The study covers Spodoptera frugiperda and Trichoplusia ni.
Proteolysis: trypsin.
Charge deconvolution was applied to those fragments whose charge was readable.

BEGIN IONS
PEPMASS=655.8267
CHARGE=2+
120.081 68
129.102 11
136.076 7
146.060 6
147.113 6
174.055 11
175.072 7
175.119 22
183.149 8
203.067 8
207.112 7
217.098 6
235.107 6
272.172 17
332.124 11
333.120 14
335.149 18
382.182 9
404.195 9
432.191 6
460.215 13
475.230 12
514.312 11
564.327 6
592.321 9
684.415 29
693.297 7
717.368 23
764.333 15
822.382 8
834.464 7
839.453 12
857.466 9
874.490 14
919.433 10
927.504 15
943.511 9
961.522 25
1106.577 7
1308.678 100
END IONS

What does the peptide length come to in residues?
11 amino acid residues.

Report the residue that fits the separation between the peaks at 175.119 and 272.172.
Peak-to-peak difference 97.053; matches proline (P), residue mass 97.053.

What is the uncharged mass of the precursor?
The expression (m/z − 1.00728) × 2 evaluates to 1309.639 Da.

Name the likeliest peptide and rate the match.
- DSFSW[+3.9949]GINKPR (prob. 0.90)

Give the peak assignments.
[(120.081, "immonium F"), (684.415, "y(6)"), (961.522, "y(8)"), (175.119, "y(1)"), (272.172, "y(2)"), (874.490, "y(7)"), (475.230, "int. W[+3.9949]GIN"), (332.124, "b(3)-H2O"), (514.312, "y(4)"), (943.511, "y(8)-H2O"), (857.466, "y(7)-NH3"), (203.067, "b(2)"), (175.072, "a(2)")]

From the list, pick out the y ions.
y1, y2, y4, y6, y7 and y8.